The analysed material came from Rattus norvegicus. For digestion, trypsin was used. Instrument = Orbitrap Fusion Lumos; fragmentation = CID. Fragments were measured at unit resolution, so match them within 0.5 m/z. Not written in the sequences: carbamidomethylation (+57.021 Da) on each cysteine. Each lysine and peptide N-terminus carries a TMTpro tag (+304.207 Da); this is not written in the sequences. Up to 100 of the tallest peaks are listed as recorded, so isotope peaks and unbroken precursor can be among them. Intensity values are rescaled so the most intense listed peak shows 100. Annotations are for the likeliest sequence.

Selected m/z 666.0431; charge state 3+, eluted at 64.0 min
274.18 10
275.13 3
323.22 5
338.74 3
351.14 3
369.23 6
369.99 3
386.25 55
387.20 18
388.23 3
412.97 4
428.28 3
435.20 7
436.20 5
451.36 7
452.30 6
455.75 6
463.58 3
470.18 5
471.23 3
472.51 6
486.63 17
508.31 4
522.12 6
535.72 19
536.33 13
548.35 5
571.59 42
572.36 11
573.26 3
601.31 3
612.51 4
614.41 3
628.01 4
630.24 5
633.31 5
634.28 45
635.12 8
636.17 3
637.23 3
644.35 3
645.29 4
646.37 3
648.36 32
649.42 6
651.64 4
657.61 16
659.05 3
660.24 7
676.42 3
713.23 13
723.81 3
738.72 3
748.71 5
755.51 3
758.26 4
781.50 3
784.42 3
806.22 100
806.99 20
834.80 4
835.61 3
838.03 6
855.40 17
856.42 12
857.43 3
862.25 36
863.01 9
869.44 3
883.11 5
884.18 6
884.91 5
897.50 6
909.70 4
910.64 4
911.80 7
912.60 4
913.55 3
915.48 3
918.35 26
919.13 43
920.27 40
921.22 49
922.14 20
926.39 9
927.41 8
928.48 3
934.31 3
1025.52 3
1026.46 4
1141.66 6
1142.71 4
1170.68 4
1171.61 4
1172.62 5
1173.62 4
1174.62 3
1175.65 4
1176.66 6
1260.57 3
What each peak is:
* 386.25 = y4
* 387.20 = y4 13C
* 486.63 = b3^2+
* 535.72 = b4^2+
* 571.59 = b5^2+
* 648.36 = b7^2+
* 713.23 = b8^2+
* 758.26 = y8
* 806.22 = b10^2+
* 855.40 = y9
* 926.39 = y10
* 1025.52 = y11
* 1141.66 = b5
* 1142.71 = b5 13C
* 1172.62 = y12
* 1173.62 = y12 13C
Suggested sequence: KSFVAPGEADGPGR, 99%
PTMs: only the fixed ones; Monoisotopic mass: 1995.1035 Da; Precursor mass error: +2.0 ppm; Share of listed intensity explained: 35%; Backbone bonds with an ion: 8 of 13; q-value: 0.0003; Neutral mass: 1995.107 Da